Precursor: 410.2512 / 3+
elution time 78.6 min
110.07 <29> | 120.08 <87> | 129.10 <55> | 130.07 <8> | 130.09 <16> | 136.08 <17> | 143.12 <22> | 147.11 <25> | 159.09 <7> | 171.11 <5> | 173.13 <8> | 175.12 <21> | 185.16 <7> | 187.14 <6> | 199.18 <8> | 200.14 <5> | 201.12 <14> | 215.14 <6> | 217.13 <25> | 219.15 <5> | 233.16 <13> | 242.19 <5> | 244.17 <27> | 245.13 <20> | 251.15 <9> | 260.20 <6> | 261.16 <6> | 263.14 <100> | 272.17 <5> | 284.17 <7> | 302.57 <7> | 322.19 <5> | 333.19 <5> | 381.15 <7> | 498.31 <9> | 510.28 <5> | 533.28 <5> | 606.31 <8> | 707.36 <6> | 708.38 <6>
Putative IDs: {"[Carbamidomethyl]-QLAKLDSRLK": "outside chance", "KLPVNSRLSSK": "outside chance"}
Neutral mass: 1227.732 Da
Peak assignments (best match): y1 at 147.11, y2 at 260.20, b4 at 498.31, y1-H2O at 129.10, y1-NH3 at 130.09, y2-H2O at 242.19, y3-NH3++ at 200.14

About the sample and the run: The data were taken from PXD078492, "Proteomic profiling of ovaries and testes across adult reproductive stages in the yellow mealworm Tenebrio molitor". Derived from Tenebrio molitor. Experimental condition: material: ovary; time: 1 days post-eclosion. Digestion was done with trypsin. These are HCD spectra acquired on Q Exactive HF.